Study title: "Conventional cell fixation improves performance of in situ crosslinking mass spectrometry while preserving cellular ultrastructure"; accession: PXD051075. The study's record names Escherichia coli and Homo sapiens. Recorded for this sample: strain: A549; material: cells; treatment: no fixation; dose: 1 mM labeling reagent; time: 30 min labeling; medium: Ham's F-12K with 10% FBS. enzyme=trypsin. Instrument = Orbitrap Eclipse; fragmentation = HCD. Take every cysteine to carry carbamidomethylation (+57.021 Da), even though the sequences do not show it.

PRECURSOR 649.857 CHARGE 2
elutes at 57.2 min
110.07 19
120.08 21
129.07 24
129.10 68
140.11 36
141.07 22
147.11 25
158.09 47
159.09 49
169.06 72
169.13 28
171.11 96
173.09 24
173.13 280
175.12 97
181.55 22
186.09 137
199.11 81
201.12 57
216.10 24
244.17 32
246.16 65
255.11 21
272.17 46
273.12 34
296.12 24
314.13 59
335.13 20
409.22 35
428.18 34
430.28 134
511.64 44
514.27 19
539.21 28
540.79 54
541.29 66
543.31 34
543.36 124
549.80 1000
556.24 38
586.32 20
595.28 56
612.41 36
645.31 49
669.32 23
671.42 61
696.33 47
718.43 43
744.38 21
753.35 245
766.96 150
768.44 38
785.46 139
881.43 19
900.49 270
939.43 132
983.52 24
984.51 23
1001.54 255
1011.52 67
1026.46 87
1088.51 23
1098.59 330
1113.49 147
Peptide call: SIPTDNQIK[Propionyl]AR, 90%
Bond coverage: 9 of 10
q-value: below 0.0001
Precursor neutral mass: 1297.699 Da
Order not shown by the fragments: S1-I2
Labelled peaks:
| m/z | ion |
|---|---|
| 158.09 | y1-NH3 |
| 171.11 | int PT-CO |
| 173.13 | a2 |
| 175.12 | y1 |
| 199.11 | int PT |
| 201.12 | b2 |
| 246.16 | y2 |
| 296.12 | int PTD-H2O |
| 314.13 | int PTD |
| 428.18 | int PTDN |
| 430.28 | y3 |
| 540.79 | y9-H2O(2+) |
| 541.29 | y9-NH3(2+) |
| 543.36 | y4 |
| 549.80 | y9(2+) |
| 556.24 | int PTDNQ |
| 669.32 | int PTDNQI |
| 671.42 | y5 |
| 785.46 | y6 |
| 900.49 | y7 |
| 983.52 | y8-H2O |
| 984.51 | y8-NH3 |
| 1001.54 | y8 |
| 1098.59 | y9 |